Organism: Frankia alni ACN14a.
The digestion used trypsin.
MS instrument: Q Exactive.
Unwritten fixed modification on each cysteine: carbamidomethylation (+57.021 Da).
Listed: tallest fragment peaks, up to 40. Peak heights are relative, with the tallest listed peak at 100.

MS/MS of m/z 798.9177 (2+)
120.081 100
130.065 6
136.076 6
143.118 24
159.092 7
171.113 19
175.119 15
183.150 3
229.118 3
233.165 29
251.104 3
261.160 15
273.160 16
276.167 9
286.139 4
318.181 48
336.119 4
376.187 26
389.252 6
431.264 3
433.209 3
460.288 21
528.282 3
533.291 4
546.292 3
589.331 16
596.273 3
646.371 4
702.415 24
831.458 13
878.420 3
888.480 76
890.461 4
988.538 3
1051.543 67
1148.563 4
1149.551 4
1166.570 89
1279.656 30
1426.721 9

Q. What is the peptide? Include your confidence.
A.
* GIFLDYGELEALTR - 99%

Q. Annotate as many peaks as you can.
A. [(175.12, "y1+ +R"), (276.17, "y2+ +T"), (389.25, "y3+ +L"), (460.29, "y4+ +A"), (589.33, "y5+ +E"), (702.42, "y6+ +L"), (831.46, "y7+ +E"), (888.48, "y8+ +G"), (1051.54, "y9+ +Y"), (1166.57, "y10+ +D"), (1279.66, "y11+ +L"), (1426.72, "y12+ +F"), (171.11, "b2+ +GI"), (318.18, "b3+ +F"), (431.26, "b4+ +L"), (546.29, "b5+ +D"), (1148.56, "y10-H2O+"), (1149.55, "y10-NH3+"), (528.28, "b5-H2O+"), (143.12, "a2+"), (229.12, "int LD"), (233.17, "int IF-CO"), (261.16, "int IF"), (336.12, "int DYG"), (376.19, "int FLD"), (120.08, "immonium F"), (136.08, "immonium Y")]

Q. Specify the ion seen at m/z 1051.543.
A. The peak at m/z 1051.543 comes from y9+, that is, the last 9 residues (YGELEALTR), charge 1+.

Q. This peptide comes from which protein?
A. Transcription factor zinc-finger domain-containing protein (FRAAL1615, Q0RQA6), residues 32 to 45.